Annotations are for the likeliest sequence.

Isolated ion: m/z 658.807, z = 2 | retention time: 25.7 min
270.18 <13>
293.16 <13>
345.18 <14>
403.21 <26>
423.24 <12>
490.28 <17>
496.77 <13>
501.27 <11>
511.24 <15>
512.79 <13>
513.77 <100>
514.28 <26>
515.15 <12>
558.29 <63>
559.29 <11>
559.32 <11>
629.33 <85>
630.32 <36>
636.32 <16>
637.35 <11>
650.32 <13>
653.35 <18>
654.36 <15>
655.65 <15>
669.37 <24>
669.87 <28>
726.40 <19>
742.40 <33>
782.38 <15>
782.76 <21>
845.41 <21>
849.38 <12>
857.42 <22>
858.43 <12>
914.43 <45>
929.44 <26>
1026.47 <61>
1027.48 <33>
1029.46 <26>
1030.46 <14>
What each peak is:
m/z 345.18: y2+
m/z 501.27: y3+
m/z 558.29: y4+
m/z 629.33: y5+
m/z 742.40: y6+
m/z 857.42: y7+
m/z 914.43: y8+
m/z 1029.46: y9+
m/z 403.21: b4+
m/z 270.18: b3-H2O+
m/z 559.29: y4+ iso1
m/z 630.32: y5+ iso1
m/z 858.43: y7+ iso1
m/z 1030.46: y9+ iso1
Candidate sequences:
- SSLDGDLAGRYY, probability 99%
Modifications: none | Bond coverage: 8 of 11 | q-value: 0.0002 | Source protein: Creatine kinase B-type (CKB, P12277) | Position in protein: 163-174 | Taxon: Homo sapiens | Neutral mass: 1315.599 Da | Stretches of unproven order: S1-L3

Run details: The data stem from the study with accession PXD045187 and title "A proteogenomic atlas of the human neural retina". In terms of species, the sample is from Homo sapiens. Conditions of this sample: material: neural retina; clinical group: healthy (no visual impairment). The proteins underwent chymotrypsin digestion. Data acquired on timsTOF Pro 2. Fragment tolerance: 0.5 m/z.